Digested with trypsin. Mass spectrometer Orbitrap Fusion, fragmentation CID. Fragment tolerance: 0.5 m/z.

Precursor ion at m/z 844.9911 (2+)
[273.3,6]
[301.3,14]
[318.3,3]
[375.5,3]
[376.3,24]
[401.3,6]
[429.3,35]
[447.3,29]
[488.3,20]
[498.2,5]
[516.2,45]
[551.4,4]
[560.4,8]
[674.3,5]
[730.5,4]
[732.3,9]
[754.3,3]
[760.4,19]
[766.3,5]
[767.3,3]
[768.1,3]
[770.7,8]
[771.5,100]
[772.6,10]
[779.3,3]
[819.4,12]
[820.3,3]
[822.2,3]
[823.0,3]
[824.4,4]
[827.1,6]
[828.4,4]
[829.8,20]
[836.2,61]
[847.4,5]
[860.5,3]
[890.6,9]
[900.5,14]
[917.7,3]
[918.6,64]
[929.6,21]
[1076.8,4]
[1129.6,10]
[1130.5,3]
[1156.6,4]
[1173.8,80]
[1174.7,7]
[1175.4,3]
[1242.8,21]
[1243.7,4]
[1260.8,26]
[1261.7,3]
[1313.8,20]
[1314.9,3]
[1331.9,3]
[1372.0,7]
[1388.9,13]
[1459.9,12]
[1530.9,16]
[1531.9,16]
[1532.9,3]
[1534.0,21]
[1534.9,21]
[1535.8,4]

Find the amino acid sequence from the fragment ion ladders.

Converting the precursor at m/z 844.9911 (2+) to neutral mass gives 1687.968 Da.

y ions: C-terminus first, starting mass water plus a proton (19.018):
y1 376.3: +357.3 = K(+229.16)
y2 447.3: +71.0 = A
y3 560.4: +113.1 = L/I
y5 771.5: +211.1 = perhaps N + P (order unknown)
y7 929.6: +158.1 = perhaps A + S, or G + T (order unknown)
y8 1076.8: +147.2 = F
y9 1173.8: +97.0 = P
y10 1260.8: +87.0 = S
y11 1388.9: +128.1 = Q
From the last y ion to the intact peptide (MH+): 300.1 = A with the terminal +229.16

b series, reading in from the N-terminus, initial value a proton (1.007):
b1 301.3: +300.3 = A with the terminal +229.16
b2 429.3: +128.0 = Q
b3 516.2: +86.9 = S
b5 760.4: +244.2 = perhaps D + E, or F + P, or L/I + M, or M(+15.99) + P (order unknown)
b6 847.4: +87.0 = S
b7 918.6: +71.2 = A
b9 1129.6: +211.0 = perhaps N + P (order unknown)
b10 1242.8: +113.2 = L/I
b11 1313.8: +71.0 = A
MH+ less water exceeds the last b ion by 357.2, corresponding to K(+229.16)

Reading, N- to C-terminus: [TMT6plex]-AQSPFSA(211.0 Da)LAK[TMT6plex] (unresolved stretches are given as masses). Mass does not tell L from I, so L stands for either.

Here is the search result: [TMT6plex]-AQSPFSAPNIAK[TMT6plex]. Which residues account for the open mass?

211.0 Da is PN, whose residues add up to 211.096.
Calculated mass 1687.966 Da; observed 1687.968 Da.

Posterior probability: 0.99
Annotated peaks: a1 (273.3); b1 (301.3); y1 (376.3); a2 (401.3); b2 (429.3); y2 (447.3); a3 (488.3); b3-H2O (498.2); b3 (516.2); y3 (560.4); b5 (760.4); y5 (771.5); y5 isotope (772.6); p-H2O^2 (836.2); b6 (847.4); a7 (890.6); b7-H2O (900.5); b7 (918.6); y7 (929.6); y8 (1076.8); b9 (1129.6); b9 isotope (1130.5); y9 (1173.8); y9 isotope (1174.7); b10 (1242.8); y10 (1260.8); y10 isotope (1261.7); b11 (1313.8); b11 isotope (1314.9); y11 (1388.9)